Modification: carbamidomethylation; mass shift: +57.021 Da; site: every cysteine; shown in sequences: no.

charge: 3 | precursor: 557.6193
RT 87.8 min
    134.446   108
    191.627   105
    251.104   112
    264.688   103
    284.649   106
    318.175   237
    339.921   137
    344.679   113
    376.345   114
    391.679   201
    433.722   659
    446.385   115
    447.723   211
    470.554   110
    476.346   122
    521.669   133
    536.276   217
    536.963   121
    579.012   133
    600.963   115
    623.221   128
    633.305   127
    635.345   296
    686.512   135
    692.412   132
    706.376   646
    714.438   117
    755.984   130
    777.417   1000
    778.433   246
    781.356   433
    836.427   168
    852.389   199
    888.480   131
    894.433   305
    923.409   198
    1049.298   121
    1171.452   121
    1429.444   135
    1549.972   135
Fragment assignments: 318.175 y5++; 447.723 b8++; 536.276 y4; 635.345 y5; 706.376 y6; 777.417 y7; 781.356 b7; 894.433 b8
Shortlist:
  HKAEEEGIAAVEM[+15.9949]LK, 80%
Precursor neutral mass: 1669.836 Da

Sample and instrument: The biological material was derived from Saccharomyces cerevisiae. Mitoplast proteins acetone-precipitated, reduced, alkylated, trypsin-digested, oxidised with H2O2, C18 SPE; 5% kept for protein background, 95% enriched with anti-succinyllysine antibody resin; LC-MS/MS on LTQ Orbitrap Elite. Experimental condition: material: mitochondria (mitoplasts); genotype: wild type; extract: anti-succinyllysine enrichment. enzyme=trypsin. Run on LTQ Orbitrap Elite, fragmented with HCD.